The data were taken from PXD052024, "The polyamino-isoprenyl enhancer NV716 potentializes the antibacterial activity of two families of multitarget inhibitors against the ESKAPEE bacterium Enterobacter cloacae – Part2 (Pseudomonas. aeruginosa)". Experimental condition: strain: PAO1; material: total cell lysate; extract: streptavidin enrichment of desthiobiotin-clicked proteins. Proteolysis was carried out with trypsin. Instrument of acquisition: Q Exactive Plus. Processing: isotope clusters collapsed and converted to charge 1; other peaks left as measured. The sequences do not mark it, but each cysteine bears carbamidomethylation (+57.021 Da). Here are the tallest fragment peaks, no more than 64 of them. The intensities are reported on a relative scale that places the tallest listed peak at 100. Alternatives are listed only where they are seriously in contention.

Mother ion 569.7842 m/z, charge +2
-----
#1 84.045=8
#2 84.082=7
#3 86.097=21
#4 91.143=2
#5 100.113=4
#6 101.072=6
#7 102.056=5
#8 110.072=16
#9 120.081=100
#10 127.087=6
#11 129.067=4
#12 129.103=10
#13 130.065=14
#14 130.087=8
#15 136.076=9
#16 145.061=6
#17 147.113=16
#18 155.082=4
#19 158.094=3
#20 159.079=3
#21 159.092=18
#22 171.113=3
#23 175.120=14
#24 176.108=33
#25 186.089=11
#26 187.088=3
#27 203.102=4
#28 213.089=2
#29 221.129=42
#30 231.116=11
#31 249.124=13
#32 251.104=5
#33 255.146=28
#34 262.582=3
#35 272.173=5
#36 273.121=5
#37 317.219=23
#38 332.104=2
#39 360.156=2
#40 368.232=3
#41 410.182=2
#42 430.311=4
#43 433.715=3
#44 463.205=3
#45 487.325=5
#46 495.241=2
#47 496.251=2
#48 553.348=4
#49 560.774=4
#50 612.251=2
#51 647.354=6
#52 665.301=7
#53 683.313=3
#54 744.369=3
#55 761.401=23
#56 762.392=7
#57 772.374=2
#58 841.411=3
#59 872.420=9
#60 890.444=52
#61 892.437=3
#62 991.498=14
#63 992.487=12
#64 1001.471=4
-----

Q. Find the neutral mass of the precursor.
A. 1137.554 Da, where the mass equals 2 times (m/z − 1.00728).

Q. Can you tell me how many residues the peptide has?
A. Peptide length = 10 residues.

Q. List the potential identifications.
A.
#1 FTENCGIGIK (99%)

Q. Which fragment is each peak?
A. 120.081 [Imm-F] | 890.444 [y8+] | 221.129 [a2+] | 761.401 [y7+] | 317.219 [y3+] | 86.097 [Imm-L/I] | 147.113 [y1+] | 991.498 [y9+] | 249.124 [b2+] | 231.116 [b2-H2O+] | 129.103 [y1-H2O+] | 84.045 [Imm-E-H2O] | 130.087 [y1-NH3+] | 84.082 [Imm-K-NH3] | 647.354 [y6+] | 487.325 [y5+] | 102.056 [Imm-E] | 560.774 [precursor-H2O++] | 744.369 [y7-NH3+] | 171.113 [int(GI)] | 332.104 [int(NCG)] | 360.156 [b3-H2O+] | 496.251 [y9++]

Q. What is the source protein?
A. Isocitrate dehydrogenase [NADP] (icd, Q02NB5), residues 192 to 201.

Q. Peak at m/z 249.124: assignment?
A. The signal at m/z 249.124 is annotated b2+: the first 2 residues (FT), charge 1+.